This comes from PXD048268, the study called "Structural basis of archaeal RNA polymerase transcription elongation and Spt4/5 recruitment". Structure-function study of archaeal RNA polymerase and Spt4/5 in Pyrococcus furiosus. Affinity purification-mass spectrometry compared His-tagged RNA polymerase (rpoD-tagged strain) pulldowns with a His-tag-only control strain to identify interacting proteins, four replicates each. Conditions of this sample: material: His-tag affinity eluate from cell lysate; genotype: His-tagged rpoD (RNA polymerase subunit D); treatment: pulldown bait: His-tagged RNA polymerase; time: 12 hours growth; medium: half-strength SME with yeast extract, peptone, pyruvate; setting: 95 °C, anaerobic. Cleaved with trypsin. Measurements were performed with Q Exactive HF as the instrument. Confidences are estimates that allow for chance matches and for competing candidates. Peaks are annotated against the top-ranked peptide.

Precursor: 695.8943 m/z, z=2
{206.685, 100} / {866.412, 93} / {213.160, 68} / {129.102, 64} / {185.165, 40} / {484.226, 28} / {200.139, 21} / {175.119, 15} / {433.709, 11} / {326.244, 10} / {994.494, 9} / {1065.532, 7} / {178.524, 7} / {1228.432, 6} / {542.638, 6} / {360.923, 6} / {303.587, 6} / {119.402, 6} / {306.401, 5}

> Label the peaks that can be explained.
175.119: y1 +R | 484.226: y4 +GHD | 866.412: y8 | 433.709: y8 2+ | 213.160: b2 +VL | 326.244: b3 +I | 185.165: a2 | 200.139: int AK

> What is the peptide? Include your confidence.
VLIAKPGLDGHDR
How sure: 0.99
Also possible: -

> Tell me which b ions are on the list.
b2 and b3.

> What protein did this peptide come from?
Methylmalonyl-CoAmutase, subunit alpha (PF1946, Q8TZP1), residues 9 to 21.

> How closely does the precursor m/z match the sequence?
By calculation the m/z is 695.8937, which means an error of +0.9 ppm.

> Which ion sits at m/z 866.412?
The ion y8 gives the peak at m/z 866.412; it corresponds to the last 8 residues (PGLDGHDR), charge 1+.